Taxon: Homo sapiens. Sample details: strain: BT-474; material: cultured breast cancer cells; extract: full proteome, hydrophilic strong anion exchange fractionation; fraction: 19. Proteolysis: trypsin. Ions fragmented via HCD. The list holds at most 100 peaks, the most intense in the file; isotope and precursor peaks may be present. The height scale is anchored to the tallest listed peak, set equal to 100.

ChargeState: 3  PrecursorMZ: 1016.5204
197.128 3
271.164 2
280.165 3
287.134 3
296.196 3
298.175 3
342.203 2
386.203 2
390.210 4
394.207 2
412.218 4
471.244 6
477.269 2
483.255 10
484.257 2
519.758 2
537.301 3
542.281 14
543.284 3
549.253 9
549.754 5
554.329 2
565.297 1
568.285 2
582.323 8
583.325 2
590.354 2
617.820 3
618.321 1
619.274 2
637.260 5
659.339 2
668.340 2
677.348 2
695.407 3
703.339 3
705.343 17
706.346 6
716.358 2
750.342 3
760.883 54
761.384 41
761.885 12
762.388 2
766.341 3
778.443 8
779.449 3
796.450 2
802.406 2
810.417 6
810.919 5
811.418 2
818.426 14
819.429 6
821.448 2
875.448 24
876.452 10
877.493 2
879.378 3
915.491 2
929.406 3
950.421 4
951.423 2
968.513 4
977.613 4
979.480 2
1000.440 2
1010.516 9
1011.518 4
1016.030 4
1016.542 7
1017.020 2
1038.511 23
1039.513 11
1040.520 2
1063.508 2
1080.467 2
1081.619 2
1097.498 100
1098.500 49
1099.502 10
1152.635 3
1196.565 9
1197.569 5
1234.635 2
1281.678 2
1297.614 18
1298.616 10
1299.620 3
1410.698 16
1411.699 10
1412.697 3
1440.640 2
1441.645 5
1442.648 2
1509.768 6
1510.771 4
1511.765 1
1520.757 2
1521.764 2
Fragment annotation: 1097.498 = y9; 760.883 = b14-H2O++; 1098.500 = y9 13C; 761.384 = b14-H2O++ 13C; 1297.614 = y11; 1410.698 = y12; 761.885 = b14-H2O++ 13C2; 1099.502 = y9 13C2; 1298.616 = y11 13C; 1411.699 = y12 13C; 549.253 = y9++; 1196.565 = y10; 1010.516 = precursor-H2O+++; 810.417 = b15-H2O++; 1509.768 = y13; 1197.569 = y10 13C; 810.919 = b15-H2O++ 13C; 549.754 = y9++ 13C; 390.210 = y3; 1510.771 = y13 13C; 280.165 = int. TVP-H2O; 929.406 = y7; 197.128 = int. PV; 1412.697 = y12 13C2; 766.341 = y6; 1299.620 = y11 13C2; 298.175 = int. TVP; 1520.757 = b14-H2O; 619.274 = y5; 1080.467 = y9-NH3; 762.388 = b14-H2O++ 13C3; 811.418 = b15-H2O++ 13C2; 1000.440 = y8; 1521.764 = b14-H2O 13C; 1511.765 = y13 13C2
Ranking:
* [Carbamyl]-ETAEAYLGQPVKHAVITVPAYFNDSQR [highly likely, 90%]
Mods: carbamylation on the N-terminus | Monoisotopic mass: 3046.5148 Da | Share of listed intensity explained: 59% | Organism: Homo sapiens | Observed mass: 3046.539 Da | Order not shown by the fragments: E1-A14, N23-D24, S25-R27